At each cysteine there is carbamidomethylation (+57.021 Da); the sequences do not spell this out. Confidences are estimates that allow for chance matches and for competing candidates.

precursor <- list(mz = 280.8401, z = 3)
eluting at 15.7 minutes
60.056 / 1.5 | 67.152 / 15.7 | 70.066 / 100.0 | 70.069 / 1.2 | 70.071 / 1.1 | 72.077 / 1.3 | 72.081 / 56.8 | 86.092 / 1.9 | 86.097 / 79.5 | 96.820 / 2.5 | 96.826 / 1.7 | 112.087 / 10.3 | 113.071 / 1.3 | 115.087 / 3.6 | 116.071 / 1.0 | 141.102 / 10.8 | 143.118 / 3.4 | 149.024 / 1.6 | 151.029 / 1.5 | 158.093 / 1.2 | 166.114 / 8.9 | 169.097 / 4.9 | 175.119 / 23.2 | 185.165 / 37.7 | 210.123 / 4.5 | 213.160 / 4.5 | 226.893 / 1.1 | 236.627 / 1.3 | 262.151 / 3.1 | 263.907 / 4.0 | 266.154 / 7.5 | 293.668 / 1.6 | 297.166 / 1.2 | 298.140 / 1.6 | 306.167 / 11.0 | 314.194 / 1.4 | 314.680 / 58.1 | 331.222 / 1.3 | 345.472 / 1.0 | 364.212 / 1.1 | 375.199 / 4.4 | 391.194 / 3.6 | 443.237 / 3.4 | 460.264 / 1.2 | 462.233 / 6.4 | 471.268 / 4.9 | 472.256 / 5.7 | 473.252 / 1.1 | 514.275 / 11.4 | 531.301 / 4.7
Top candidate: LVPAERR - high, 99%
Modified residues: none | Elemental formula: C36H65N13O10 | Error: +0.9 ppm | Explained intensity: 85% | Cleavages seen: 6 of 6 | Organism: Homo sapiens | Precursor neutral mass: 839.498 Da | Stretches of unproven order: none
Fragment assignments:
60.056 / 1.5 none | 67.152 / 15.7 none | 70.066 / 100.0 imm. P | 70.069 / 1.2 none | 70.071 / 1.1 none | 72.077 / 1.3 none | 72.081 / 56.8 imm. V | 86.092 / 1.9 none | 86.097 / 79.5 imm. L/I | 96.820 / 2.5 none | 96.826 / 1.7 none | 112.087 / 10.3 imm. R-NH3 | 113.071 / 1.3 none | 115.087 / 3.6 none | 116.071 / 1.0 none | 141.102 / 10.8 int(PA-CO) | 143.118 / 3.4 none | 149.024 / 1.6 none | 151.029 / 1.5 none | 158.093 / 1.2 y(1)-NH3+ | 166.114 / 8.9 y(2)++ | 169.097 / 4.9 int(PA) | 175.119 / 23.2 y(1)+ | 185.165 / 37.7 a(2)+ | 210.123 / 4.5 y(5)+++ | 213.160 / 4.5 b(2)+ | 226.893 / 1.1 none | 236.627 / 1.3 none | 262.151 / 3.1 none | 263.907 / 4.0 none | 266.154 / 7.5 y(4)++ | 293.668 / 1.6 none | 297.166 / 1.2 none | 298.140 / 1.6 int(PAE) | 306.167 / 11.0 y(5)-NH3++ | 314.194 / 1.4 y(2)-NH3+ | 314.680 / 58.1 y(5)++ | 331.222 / 1.3 y(2)+ | 345.472 / 1.0 none | 364.212 / 1.1 y(6)++ | 375.199 / 4.4 none | 391.194 / 3.6 none | 443.237 / 3.4 y(3)-NH3+ | 460.264 / 1.2 y(3)+ | 462.233 / 6.4 none | 471.268 / 4.9 none | 472.256 / 5.7 none | 473.252 / 1.1 none | 514.275 / 11.4 y(4)-NH3+ | 531.301 / 4.7 y(4)+

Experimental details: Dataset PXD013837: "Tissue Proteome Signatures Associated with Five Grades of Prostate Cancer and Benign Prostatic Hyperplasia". The sample was prepared from Homo sapiens. The sample: material: prostate tissue; clinical group: benign prostatic hyperplasia. Proteins were digested with trypsin. Acquisition details: instrument Q Exactive, fragmentation HCD.